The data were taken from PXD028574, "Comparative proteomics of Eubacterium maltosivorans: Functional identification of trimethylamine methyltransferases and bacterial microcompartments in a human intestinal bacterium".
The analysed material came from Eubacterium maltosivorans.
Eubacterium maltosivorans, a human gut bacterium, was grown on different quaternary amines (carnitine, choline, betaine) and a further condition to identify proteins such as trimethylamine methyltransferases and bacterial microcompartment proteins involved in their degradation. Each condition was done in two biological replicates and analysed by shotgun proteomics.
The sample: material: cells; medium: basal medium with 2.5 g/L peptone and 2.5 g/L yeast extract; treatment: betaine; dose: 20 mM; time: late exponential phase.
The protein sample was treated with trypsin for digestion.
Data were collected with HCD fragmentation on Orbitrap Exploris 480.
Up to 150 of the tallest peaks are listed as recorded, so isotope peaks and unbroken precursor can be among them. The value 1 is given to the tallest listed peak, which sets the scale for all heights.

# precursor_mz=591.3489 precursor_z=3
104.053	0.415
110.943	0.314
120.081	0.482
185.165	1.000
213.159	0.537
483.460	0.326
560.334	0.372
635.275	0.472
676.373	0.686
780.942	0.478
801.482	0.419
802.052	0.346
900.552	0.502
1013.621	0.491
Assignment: IVAFQEAIVAAVGVEKK
Confidence in the match: 0.90
Chemical formula: C82H138N20O23 | Error: +0.3 ppm | Explained intensity: 56% | Neutral mass: 1771.025 Da
Peak annotations:
mz,ion
560.334,y5
801.482,y8
900.552,y9
1013.621,y10
213.159,b2
185.165,a2
120.081,imm. F